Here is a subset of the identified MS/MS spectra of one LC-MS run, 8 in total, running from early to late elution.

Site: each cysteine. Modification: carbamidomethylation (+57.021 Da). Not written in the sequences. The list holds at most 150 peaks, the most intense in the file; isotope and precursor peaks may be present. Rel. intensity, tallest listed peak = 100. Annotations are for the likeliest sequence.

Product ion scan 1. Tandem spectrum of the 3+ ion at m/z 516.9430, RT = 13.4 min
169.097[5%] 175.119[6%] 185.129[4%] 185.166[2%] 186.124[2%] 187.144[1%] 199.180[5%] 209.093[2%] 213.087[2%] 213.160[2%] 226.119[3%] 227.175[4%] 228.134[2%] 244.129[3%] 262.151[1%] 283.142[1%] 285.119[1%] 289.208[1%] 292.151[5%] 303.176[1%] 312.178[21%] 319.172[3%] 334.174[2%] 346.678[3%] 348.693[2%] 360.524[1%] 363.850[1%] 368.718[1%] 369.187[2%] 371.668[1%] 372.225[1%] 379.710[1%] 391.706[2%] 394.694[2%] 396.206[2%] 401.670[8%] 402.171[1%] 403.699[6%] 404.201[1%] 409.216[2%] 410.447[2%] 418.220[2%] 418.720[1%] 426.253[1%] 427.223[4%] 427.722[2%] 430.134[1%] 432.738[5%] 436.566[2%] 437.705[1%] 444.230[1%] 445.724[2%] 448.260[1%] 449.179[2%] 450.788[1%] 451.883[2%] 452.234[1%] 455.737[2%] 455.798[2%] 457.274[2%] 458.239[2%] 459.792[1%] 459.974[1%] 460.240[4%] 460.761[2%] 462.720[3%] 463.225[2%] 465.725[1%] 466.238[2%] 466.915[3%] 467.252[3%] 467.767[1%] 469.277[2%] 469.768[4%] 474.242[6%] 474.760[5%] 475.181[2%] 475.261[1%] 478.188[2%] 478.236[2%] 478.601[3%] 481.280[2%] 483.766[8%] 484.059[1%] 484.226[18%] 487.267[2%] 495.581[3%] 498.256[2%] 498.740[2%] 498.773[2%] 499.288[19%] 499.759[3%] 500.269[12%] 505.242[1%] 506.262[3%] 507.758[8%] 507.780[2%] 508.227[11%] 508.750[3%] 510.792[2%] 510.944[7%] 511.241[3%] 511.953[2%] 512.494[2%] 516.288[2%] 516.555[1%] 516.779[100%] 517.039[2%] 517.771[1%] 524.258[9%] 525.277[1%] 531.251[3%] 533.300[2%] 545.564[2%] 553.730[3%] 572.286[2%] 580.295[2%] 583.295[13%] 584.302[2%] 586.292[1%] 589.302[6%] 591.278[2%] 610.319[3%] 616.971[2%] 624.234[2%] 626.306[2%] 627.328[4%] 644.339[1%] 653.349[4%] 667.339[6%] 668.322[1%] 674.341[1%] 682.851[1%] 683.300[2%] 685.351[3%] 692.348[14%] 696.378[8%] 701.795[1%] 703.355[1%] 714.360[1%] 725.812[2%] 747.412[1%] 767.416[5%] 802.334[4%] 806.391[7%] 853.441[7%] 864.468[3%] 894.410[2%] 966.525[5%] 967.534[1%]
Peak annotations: 312.178 -> y2, 484.226 -> y4, 583.295 -> y5, 483.766 -> b9++, 696.378 -> y6, 853.441 -> b8, 510.944 -> parent-H2O+++, 589.302 -> y11++, 175.119 -> y1, 667.339 -> b6-H2O, 432.738 -> y8++, 966.525 -> b9, 292.151 -> y5++, 474.760 -> b9-H2O++, 767.416 -> y7, 653.349 -> y12++, 427.223 -> b8++, 610.319 -> b12-H2O++, 226.119 -> b2-H2O, 244.129 -> b2, 685.351 -> b6, 478.601 -> y13+++, 864.468 -> y8, 391.706 -> b7++, 418.220 -> b8-H2O++, 427.722 -> b8++ isotope, 348.693 -> y6++, 533.300 -> b10++, 584.302 -> y5 isotope, 334.174 -> b6-H2O++, 580.295 -> y11-H2O++, 469.277 -> b4, 644.339 -> y12-H2O++, 372.225 -> b3, 418.720 -> b8-H2O++ isotope, 668.322 -> b6-NH3, 283.142 -> y5-H2O++, 967.534 -> b9 isotope, 475.261 -> b9-H2O++ isotope
Top hit: DKKPDTPALVGDHR
P(correct): 0.99
Calculated mass: 1547.8056 Da
Stretches of unproven order: D5-T6, G11-D12

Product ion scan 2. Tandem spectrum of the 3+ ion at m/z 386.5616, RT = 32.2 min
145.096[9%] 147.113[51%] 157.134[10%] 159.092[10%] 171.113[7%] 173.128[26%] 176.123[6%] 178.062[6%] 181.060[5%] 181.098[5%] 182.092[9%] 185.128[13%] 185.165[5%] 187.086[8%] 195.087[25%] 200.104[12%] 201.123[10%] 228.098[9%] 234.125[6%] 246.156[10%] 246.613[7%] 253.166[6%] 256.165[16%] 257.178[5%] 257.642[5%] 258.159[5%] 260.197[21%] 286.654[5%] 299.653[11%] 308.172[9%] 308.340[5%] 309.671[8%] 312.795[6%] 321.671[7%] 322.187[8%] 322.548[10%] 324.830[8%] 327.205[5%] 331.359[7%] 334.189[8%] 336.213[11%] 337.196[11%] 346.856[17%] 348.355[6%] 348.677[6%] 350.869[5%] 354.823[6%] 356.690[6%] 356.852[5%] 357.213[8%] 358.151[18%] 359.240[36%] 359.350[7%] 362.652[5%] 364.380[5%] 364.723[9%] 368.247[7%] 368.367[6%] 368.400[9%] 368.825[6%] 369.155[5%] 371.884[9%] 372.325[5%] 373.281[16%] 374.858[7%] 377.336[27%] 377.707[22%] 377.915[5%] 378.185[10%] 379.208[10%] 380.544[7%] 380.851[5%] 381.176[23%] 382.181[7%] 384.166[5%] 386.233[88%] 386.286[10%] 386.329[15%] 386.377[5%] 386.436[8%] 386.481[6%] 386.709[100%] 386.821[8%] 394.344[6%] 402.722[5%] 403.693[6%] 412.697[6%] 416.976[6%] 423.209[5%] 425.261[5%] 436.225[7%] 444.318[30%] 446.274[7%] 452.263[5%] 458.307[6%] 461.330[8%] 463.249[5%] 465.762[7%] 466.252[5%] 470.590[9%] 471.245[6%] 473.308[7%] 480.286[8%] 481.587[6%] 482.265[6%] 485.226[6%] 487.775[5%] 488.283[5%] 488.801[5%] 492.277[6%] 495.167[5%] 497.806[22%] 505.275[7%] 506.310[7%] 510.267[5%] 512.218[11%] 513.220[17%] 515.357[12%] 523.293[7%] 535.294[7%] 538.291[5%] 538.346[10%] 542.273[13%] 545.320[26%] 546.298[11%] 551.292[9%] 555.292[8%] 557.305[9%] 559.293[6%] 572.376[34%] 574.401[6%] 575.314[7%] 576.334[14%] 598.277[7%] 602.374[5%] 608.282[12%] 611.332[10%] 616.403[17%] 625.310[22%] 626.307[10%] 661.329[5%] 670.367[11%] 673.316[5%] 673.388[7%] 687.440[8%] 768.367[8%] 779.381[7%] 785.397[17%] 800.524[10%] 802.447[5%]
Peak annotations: 147.113 -> y1, 444.318 -> y4, 497.806 -> y10++, 625.310 -> b6-H2O, 260.197 -> y2, 358.151 -> b3, 785.397 -> b8, 616.403 -> y6, 256.165 -> int(AAL), 373.281 -> y3, 542.273 -> b5, 515.357 -> y5, 379.208 -> int(GHLA), 800.524 -> y8, 308.172 -> int(GHL), 322.187 -> int(HLA), 687.440 -> y7, 357.213 -> int(LATA), 348.677 -> b7-H2O++, 488.801 -> y10-H2O++
Top hit: YGHLATAALLK
P(correct): 0.99
Calculated mass: 1156.6604 Da
Stretches of unproven order: G2-H3

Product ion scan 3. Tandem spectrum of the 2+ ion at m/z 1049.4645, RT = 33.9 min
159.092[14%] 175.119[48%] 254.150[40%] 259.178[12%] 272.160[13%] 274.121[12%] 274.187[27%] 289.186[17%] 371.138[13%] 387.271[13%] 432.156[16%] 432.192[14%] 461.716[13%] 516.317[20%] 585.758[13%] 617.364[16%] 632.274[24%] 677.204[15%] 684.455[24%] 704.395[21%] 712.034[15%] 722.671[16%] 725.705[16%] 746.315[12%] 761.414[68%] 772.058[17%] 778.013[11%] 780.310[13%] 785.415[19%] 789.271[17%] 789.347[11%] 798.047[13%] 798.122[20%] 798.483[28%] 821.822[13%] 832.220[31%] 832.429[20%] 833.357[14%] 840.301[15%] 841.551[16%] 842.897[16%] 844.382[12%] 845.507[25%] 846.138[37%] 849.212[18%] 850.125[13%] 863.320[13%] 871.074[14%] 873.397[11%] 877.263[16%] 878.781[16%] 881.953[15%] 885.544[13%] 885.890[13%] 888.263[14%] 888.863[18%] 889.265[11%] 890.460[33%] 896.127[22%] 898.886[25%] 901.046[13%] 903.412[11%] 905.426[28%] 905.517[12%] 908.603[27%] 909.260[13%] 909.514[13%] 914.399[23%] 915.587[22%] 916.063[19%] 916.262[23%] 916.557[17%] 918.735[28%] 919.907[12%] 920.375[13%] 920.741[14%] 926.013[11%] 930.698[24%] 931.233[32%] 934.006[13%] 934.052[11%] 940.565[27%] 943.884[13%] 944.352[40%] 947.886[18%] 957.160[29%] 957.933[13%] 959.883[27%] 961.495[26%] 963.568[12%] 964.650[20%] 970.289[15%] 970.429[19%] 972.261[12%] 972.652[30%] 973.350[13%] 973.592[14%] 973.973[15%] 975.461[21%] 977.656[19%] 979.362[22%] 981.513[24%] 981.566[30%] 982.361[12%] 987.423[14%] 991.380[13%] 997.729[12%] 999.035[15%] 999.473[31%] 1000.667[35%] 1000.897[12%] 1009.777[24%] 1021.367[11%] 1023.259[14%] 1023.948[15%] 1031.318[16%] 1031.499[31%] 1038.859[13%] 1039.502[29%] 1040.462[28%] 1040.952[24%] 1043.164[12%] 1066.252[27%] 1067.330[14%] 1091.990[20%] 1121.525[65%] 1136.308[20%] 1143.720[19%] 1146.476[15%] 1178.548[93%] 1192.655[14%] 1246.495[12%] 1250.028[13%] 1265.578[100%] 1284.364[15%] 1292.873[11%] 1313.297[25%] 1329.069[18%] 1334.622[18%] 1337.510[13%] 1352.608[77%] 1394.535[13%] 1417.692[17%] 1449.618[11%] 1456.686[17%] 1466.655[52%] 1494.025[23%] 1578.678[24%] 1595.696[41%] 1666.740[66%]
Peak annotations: 1265.578 -> y12, 1178.548 -> y11, 1352.608 -> y13, 761.414 -> y7, 1666.740 -> y16, 1121.525 -> y10, 1466.655 -> y14, 175.119 -> y1, 1595.696 -> y15, 254.150 -> b3-H2O, 890.460 -> y8, 1040.462 -> parent-H2O++, 274.187 -> y2, 961.495 -> y9, 632.274 -> b6, 1578.678 -> y15-NH3, 704.395 -> y6, 516.317 -> y4, 970.429 -> y18++, 617.364 -> y5, 432.192 -> b4, 1394.535 -> b14, 1337.510 -> b13, 272.160 -> b3, 920.375 -> b9, 387.271 -> y3, 746.315 -> b7, 1449.618 -> y14-NH3, 789.347 -> y15-H2O++
Top hit: ASLCAENSSGCAEGSTELVR
P(correct): 0.99
Calculated mass: 2096.9103 Da
Stretches of unproven order: A1-S2

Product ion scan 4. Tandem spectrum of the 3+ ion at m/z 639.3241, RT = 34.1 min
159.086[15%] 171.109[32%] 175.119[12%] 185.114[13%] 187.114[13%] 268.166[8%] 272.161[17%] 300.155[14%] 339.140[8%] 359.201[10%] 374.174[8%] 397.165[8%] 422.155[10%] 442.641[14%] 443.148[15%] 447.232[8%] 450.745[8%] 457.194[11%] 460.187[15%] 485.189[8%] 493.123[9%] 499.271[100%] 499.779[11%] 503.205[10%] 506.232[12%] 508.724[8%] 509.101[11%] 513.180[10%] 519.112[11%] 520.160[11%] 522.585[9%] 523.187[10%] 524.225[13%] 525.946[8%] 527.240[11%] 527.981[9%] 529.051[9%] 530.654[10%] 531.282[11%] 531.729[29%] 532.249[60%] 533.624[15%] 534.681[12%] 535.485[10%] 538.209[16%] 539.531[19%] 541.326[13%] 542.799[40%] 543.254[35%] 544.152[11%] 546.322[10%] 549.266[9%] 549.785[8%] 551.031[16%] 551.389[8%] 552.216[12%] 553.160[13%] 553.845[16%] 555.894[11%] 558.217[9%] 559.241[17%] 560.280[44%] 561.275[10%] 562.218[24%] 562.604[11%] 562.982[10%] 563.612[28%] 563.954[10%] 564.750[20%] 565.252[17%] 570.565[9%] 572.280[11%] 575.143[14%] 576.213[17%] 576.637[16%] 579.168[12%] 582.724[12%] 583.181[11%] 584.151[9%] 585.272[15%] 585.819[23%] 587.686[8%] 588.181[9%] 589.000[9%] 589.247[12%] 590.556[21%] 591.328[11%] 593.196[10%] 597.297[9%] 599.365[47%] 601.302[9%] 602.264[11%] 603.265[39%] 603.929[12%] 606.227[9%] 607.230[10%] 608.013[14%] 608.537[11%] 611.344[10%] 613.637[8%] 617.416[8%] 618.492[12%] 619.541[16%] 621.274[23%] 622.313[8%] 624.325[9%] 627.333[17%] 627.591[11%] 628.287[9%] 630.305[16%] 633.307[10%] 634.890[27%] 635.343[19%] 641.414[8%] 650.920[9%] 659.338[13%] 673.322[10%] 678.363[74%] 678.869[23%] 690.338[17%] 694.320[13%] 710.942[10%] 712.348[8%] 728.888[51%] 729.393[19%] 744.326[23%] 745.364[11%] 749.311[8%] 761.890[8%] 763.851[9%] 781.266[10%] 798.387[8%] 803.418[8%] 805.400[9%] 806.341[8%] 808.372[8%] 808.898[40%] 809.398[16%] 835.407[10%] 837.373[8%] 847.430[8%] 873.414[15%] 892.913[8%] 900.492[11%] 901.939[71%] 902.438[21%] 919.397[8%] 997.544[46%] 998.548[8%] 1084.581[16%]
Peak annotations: 499.271 -> y10++, 678.363 -> y14++, 901.939 -> y18++, 728.888 -> y15++, 997.544 -> y10, 542.799 -> y11++, 808.898 -> y16++, 678.869 -> y14++ isotope, 902.438 -> y18++ isotope, 729.393 -> y15++ isotope, 272.161 -> a3, 1084.581 -> y11, 809.398 -> y16++ isotope, 460.187 -> b4, 873.414 -> y17++, 300.155 -> b3, 175.119 -> y1, 900.492 -> y9, 673.322 -> y7-NH3, 633.307 -> parent-H2O+++, 447.232 -> y5, 450.745 -> y9++, 998.548 -> y10 isotope
Top hit: LGECTSALSPPLKDGGASR
P(correct): 0.99
Calculated mass: 1914.9469 Da
Stretches of unproven order: S6-L8, P11-D14, G15-S18

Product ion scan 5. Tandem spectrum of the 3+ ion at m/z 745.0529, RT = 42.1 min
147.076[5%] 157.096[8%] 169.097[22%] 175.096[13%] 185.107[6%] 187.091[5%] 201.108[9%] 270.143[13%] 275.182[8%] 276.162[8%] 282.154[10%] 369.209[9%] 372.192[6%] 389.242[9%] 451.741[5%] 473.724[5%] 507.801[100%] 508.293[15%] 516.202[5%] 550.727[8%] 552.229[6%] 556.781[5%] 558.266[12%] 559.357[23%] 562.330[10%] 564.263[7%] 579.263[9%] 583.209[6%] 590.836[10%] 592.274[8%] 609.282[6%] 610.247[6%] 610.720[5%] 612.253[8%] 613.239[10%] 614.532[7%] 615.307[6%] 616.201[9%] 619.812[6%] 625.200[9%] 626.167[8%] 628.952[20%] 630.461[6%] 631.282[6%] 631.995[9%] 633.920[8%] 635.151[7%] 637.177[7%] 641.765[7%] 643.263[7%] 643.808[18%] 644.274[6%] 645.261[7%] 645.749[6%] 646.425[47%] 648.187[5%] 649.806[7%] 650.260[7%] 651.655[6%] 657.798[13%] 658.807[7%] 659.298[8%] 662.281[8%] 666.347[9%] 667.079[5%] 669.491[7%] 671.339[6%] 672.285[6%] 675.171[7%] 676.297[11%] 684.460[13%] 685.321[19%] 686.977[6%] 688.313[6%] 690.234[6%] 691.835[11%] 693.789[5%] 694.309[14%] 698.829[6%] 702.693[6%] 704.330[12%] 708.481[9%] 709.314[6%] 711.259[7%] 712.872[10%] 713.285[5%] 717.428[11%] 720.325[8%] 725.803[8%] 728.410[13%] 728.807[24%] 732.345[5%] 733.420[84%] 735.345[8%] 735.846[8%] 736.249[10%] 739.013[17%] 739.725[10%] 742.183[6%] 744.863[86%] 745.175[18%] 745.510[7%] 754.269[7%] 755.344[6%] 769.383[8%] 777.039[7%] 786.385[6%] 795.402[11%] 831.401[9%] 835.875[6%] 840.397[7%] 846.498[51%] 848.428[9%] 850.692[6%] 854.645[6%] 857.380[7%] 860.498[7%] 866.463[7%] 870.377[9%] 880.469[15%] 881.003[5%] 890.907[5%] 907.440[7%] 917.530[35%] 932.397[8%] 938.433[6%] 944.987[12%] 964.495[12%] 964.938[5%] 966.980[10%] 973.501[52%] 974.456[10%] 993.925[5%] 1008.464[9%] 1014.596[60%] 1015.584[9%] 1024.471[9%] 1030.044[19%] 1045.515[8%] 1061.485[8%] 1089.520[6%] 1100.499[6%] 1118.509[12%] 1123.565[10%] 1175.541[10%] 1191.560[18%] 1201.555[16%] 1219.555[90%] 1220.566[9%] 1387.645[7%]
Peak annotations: 507.801 -> y10++, 1219.555 -> b13, 733.420 -> y7, 1014.596 -> y10, 973.501 -> y20++, 846.498 -> y8, 559.357 -> y5, 169.097 -> int(PA), 685.321 -> b15-H2O++, 1030.044 -> y21++, 1191.560 -> a13, 1201.555 -> b13-H2O, 880.469 -> y18++, 270.143 -> b3-H2O, 964.495 -> y20-H2O++, 1118.509 -> b12, 944.987 -> y19++, 974.456 -> b10, 1220.566 -> b13 isotope, 1061.485 -> b11, 649.806 -> b14-H2O++, 1387.645 -> b15, 1100.499 -> b12-H2O, 147.076 -> a2
Top hit: SSLGEGERGTSGTPALSSGILTR
P(correct): 0.99
Calculated mass: 2232.1346 Da
Stretches of unproven order: G6-T10, P14-A15, G19-R23

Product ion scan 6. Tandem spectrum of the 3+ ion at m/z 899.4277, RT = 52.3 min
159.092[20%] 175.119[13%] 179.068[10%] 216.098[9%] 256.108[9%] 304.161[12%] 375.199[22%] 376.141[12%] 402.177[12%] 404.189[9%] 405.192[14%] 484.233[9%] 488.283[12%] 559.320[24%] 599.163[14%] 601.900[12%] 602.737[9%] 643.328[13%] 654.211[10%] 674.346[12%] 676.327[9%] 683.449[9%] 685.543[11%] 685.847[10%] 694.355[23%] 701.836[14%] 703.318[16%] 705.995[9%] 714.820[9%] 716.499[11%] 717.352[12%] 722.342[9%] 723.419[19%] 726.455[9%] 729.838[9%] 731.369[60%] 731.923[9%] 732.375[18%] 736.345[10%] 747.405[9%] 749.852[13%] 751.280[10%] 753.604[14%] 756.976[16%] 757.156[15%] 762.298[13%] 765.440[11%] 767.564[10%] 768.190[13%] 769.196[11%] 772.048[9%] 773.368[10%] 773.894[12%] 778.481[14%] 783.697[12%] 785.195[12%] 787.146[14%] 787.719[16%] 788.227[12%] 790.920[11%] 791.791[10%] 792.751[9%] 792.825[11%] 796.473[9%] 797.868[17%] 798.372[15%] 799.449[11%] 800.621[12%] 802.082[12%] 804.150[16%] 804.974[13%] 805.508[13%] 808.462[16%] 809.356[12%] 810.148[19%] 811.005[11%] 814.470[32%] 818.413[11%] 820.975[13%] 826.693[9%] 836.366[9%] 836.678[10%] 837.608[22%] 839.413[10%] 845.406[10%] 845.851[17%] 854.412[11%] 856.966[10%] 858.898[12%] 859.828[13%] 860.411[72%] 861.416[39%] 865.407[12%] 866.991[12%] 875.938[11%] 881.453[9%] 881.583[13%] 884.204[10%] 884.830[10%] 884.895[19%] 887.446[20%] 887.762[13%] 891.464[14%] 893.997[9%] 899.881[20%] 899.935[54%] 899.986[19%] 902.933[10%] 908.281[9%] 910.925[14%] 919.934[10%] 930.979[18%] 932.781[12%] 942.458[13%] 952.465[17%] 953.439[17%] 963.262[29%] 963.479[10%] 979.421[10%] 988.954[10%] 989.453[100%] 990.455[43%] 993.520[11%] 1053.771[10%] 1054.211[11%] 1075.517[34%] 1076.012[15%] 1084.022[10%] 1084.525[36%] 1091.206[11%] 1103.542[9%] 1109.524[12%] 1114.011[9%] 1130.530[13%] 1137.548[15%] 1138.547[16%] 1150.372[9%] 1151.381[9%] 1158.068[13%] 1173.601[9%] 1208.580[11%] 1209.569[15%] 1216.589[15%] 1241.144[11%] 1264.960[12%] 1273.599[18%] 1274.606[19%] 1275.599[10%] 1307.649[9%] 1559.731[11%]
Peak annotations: 989.453 -> y9, 860.411 -> y8, 731.369 -> y7, 990.455 -> y9 isotope, 861.416 -> y8 isotope, 1084.525 -> y10-H2O, 1075.517 -> y22-NH3++, 559.320 -> y5, 375.199 -> y3, 159.092 -> imm. W, 1274.606 -> y12 isotope, 732.375 -> y7 isotope, 1273.599 -> y12, 797.868 -> b17++, 1138.547 -> b11 isotope, 1076.012 -> y22-NH3++ isotope, 1137.548 -> b11, 798.372 -> b17++ isotope, 1216.589 -> y11, 910.925 -> y19-H2O++, 175.119 -> y1, 304.161 -> y2, 402.177 -> b4, 674.346 -> y6, 488.283 -> y4, 1208.580 -> b12, 1559.731 -> y16, 854.412 -> b18++, 919.934 -> y19++, 1084.022 -> y22++, 845.406 -> b18-H2O++, 1275.599 -> y12 2nd isotope, 216.098 -> b3
Top hit: GASWQSLQHAAAGGTGNLEEGDALAER
P(correct): 0.99
Calculated mass: 2695.2586 Da
Stretches of unproven order: G1-S3, S6-Q8, H9-A11, G13-T15

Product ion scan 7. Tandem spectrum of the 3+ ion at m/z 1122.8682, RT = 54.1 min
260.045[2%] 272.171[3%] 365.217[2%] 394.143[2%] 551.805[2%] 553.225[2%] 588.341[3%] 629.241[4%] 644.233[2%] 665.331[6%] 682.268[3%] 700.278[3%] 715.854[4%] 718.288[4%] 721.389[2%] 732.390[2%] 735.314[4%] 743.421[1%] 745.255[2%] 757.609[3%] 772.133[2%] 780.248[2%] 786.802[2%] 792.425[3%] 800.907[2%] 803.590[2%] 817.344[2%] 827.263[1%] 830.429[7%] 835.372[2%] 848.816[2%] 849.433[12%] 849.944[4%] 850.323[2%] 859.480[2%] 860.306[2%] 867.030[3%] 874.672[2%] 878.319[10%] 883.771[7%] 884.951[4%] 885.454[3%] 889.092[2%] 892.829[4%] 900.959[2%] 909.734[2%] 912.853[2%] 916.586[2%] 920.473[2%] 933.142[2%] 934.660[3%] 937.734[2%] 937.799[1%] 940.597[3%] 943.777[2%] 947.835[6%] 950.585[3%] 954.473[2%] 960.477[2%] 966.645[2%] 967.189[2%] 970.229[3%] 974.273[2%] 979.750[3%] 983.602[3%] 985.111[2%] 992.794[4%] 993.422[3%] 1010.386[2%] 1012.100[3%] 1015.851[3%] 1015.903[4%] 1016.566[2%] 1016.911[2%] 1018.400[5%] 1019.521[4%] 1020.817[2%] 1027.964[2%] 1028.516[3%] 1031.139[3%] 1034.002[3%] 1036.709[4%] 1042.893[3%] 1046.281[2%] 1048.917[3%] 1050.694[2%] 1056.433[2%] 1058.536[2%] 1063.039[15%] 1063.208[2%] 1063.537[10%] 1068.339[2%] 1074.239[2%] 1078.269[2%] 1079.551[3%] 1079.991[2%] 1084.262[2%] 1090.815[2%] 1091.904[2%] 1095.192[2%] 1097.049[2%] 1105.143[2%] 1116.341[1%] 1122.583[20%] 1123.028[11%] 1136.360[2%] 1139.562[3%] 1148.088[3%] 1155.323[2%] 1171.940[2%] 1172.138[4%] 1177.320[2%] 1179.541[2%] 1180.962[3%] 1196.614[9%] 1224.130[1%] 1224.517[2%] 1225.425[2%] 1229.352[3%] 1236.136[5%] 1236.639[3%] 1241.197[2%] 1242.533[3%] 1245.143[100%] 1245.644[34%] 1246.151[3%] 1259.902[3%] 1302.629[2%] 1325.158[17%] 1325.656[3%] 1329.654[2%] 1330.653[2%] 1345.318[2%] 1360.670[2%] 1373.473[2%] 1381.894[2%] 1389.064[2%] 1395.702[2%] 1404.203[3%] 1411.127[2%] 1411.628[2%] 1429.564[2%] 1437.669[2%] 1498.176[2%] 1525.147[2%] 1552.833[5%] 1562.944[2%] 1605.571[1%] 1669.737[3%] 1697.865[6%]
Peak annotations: 1245.143 -> y27++, 1245.644 -> y27++ isotope, 1325.158 -> y28++, 1063.039 -> y23++, 849.433 -> y18++, 1063.537 -> y23++ isotope, 878.319 -> b8, 1196.614 -> y26++, 1697.865 -> y18, 665.331 -> y14++, 1236.136 -> y27-H2O++, 884.951 -> y19++, 715.854 -> y15++, 1019.521 -> y22++, 629.241 -> b6-H2O, 718.288 -> b7, 272.171 -> y2, 1246.151 -> y27++ 2nd isotope, 1669.737 -> b17, 1404.203 -> y30++, 1148.088 -> y25++, 1236.639 -> y27-H2O++ isotope, 1325.656 -> y28++ isotope, 885.454 -> y19++ isotope, 1242.533 -> b12, 700.278 -> b7-H2O, 860.306 -> b8-H2O, 1360.670 -> y29++, 859.480 -> y8, 850.323 -> a8, 1224.517 -> b12-H2O, 1330.653 -> y14 isotope, 800.907 -> y17++, 920.473 -> y20++, 1329.654 -> y14, 365.217 -> int(PPAV)
Top hit: ESLDDSACPPAVSPTAAPGLTPSGGGDSAFGPKPR
P(correct): 0.90
Calculated mass: 3365.5834 Da
Stretches of unproven order: E1-D5, A11-V12, P14-T15, G19-L20, P22-D27, S28-K33, P34-R35

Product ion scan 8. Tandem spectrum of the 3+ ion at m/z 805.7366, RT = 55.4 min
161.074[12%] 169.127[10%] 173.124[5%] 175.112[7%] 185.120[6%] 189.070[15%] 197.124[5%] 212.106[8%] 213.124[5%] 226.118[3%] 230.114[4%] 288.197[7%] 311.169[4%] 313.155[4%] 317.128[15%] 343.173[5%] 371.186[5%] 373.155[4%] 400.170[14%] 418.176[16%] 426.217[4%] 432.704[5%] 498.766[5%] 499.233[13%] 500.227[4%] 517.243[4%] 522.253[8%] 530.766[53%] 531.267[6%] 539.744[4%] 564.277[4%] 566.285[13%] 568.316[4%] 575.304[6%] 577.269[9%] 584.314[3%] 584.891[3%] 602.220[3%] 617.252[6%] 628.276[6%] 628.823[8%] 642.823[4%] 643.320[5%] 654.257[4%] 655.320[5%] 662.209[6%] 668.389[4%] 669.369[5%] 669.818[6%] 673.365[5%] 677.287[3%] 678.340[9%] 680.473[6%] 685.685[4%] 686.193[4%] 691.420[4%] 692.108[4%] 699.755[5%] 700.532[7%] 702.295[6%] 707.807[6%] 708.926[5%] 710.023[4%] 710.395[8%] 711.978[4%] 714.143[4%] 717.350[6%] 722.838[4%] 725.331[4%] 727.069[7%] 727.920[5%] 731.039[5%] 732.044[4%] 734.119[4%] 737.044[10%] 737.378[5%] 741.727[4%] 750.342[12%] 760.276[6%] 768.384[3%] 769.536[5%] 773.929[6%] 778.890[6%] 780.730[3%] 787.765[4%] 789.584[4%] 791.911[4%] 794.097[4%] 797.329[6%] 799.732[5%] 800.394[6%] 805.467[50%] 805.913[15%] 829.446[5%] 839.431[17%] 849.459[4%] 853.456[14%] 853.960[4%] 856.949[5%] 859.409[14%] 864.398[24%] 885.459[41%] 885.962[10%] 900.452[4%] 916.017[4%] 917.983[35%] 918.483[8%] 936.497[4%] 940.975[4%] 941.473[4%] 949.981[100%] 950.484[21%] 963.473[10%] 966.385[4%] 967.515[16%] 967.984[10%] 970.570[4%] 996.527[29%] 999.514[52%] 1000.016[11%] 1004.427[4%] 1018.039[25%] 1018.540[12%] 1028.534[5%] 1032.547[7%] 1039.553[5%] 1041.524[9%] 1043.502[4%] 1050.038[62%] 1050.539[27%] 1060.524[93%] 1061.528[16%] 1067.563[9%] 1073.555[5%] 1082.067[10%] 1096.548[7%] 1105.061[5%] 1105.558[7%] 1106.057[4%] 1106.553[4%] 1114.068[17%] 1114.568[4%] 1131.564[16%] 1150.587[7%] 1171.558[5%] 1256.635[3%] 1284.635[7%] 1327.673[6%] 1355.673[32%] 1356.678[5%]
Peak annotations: 949.981 -> y17++, 1060.524 -> y8, 1050.038 -> y19++, 530.766 -> y8++, 999.514 -> y18++, 885.459 -> y16++, 917.983 -> y17-CH4SO++, 1355.673 -> b14, 996.527 -> y8-CH4SO, 1050.539 -> y19++ isotope, 1018.039 -> y19-CH4SO++, 864.398 -> y6, 950.484 -> y17++ isotope, 1114.068 -> y20++, 1131.564 -> y9, 1061.528 -> y8 isotope, 418.176 -> b4, 967.515 -> y18-CH4SO++, 189.070 -> b2, 317.128 -> b3, 859.409 -> b8, 853.456 -> y16-CH4SO++, 499.233 -> b5-H2O, 566.285 -> y9++, 161.074 -> a2, 1018.540 -> y19-CH4SO++ isotope, 1000.016 -> y18++ isotope, 1082.067 -> y20-CH4SO++, 885.962 -> y16++ isotope, 963.473 -> y7, 678.340 -> b14++, 1067.563 -> y9-CH4SO, 1041.524 -> y19-NH3++, 577.269 -> b12-H2O++, 918.483 -> y17-CH4SO++ isotope, 522.253 -> y8-NH3++, 1284.635 -> b13, 1105.558 -> y20-H2O++ isotope, 1327.673 -> a14, 531.267 -> y8++ isotope, 628.276 -> b6-H2O, 1105.061 -> y20-H2O++, 643.320 -> b13++ isotope, 1171.558 -> b12, 343.173 -> int(EGR), 856.949 -> y15++, 432.704 -> y6++, 1356.678 -> b14 isotope, 799.732 -> parent-H2O+++, 498.766 -> y8-CH4SO++, 1106.057 -> y20-H2O++ 2nd isotope, 1114.568 -> y20++ isotope, 517.243 -> b5, 1106.553 -> y20-H2O++ 3rd isotope, 311.169 -> int(PVN), 642.823 -> b13++, 853.960 -> y16-CH4SO++ isotope, 1043.502 -> y8-NH3, 940.975 -> y17-H2O++, 941.473 -> y17-H2O++ isotope, 230.114 -> int(QT), 564.277 -> y4, 226.118 -> int(PGA), 1256.635 -> a13
Top hit: GMQTVEGRPGASLAPVNWM[Oxidation]EIR
P(correct): 0.99
Calculated mass: 2414.1835 Da
Stretches of unproven order: G1-M2, P9-S12, N17-W18, M19-R22

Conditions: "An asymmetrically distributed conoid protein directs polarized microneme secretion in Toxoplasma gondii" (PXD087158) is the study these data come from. The sample was taken from Toxoplasma gondii ME49. Sample conditions: extract: streptavidin enrichment of biotinylated proteins, in-gel tryptic digest. Protease: trypsin.